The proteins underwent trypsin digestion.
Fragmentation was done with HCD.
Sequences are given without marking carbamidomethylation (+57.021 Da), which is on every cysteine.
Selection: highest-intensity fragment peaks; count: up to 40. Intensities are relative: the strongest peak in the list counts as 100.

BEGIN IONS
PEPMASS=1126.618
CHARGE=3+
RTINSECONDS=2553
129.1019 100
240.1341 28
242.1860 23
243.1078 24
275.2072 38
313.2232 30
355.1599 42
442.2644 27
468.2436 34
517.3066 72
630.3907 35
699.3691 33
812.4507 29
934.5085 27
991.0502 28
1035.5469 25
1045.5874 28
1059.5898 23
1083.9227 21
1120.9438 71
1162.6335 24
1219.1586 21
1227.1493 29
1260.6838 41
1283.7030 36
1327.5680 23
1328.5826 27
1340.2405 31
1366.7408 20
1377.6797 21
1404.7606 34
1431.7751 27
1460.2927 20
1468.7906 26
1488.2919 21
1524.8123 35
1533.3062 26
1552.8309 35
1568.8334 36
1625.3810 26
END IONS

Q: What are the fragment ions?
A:
* 129.10 = y(1)-H2O
* 242.19 = b(2)
* 243.11 = QN internal
* 275.21 = y(2)
* 313.22 = b(3)
* 442.26 = b(4)
* 517.31 = y(4)
* 630.39 = y(5)
* 699.37 = b(6)
* 812.45 = b(7)
* 934.51 = b(16)++
* 991.05 = b(17)++
* 1045.59 = y(9)
* 1059.59 = b(18)++
* 1083.92 = y(28)+++
* 1120.94 = precursor-NH3+++
* 1162.63 = y(20)++
* 1227.15 = y(21)++
* 1260.68 = y(11)
* 1283.70 = y(22)++
* 1340.24 = y(23)++
* 1404.76 = y(24)++
* 1460.29 = y(25)-NH3++
* 1468.79 = y(25)++
* 1488.29 = b(26)++
* 1524.81 = y(26)-NH3++
* 1533.31 = y(26)++
* 1568.83 = y(27)++
* 1625.38 = y(28)++

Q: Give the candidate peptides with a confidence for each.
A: KLAEQELIETSERVQLLHSQNTSLINQKK
Confidence: 0.99